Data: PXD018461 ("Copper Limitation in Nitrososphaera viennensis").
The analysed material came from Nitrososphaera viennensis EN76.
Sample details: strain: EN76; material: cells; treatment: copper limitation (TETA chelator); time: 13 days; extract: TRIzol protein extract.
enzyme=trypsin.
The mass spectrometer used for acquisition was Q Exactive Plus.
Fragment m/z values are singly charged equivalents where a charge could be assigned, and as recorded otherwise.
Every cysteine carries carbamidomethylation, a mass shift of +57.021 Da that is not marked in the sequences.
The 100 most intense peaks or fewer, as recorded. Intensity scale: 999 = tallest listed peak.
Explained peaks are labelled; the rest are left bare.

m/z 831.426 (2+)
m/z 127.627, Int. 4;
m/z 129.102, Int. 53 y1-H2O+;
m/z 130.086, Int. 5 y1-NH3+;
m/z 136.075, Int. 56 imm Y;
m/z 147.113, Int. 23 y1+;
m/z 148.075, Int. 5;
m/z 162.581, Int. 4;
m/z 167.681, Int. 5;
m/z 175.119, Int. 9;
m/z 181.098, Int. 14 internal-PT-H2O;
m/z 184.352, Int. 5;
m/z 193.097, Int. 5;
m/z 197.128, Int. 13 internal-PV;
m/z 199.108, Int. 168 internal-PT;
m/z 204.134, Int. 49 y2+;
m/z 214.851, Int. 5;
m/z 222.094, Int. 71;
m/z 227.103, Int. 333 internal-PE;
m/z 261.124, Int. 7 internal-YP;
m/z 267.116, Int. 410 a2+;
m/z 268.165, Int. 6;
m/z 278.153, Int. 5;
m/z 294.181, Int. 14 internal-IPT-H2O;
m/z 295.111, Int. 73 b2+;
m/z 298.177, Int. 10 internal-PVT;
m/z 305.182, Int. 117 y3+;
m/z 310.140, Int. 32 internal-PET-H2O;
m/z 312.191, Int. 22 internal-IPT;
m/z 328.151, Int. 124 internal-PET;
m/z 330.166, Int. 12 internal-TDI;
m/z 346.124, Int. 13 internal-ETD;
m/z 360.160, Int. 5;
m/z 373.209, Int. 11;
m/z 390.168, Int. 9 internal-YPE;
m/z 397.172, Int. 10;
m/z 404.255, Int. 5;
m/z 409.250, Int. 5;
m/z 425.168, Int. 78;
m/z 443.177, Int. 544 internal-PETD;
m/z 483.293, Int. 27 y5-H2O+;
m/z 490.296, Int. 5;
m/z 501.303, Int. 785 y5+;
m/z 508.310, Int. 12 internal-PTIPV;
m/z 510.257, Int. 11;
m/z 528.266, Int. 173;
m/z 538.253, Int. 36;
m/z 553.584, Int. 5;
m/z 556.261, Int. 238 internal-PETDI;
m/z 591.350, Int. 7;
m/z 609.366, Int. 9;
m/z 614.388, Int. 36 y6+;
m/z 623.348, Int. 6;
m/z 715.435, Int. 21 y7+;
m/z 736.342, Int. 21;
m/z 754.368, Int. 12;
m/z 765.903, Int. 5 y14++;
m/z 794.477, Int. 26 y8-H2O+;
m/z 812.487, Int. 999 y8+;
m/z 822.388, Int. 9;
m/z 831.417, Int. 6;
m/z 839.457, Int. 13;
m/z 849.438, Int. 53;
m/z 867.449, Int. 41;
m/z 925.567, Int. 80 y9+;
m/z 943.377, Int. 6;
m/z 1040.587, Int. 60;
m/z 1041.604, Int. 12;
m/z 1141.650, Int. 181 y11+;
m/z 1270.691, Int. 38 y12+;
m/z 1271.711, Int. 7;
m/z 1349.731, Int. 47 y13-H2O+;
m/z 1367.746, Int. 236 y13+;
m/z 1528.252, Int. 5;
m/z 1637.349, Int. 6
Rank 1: MYPETDIPTIPVTGK
Conf.: 0.99
Modified residues: none; Monoisotopic mass: 1660.8382 Da; Explained intensity: 87%; Neutral mass: 1660.837 Da; Order taken from the database: T5-D6, P11-V12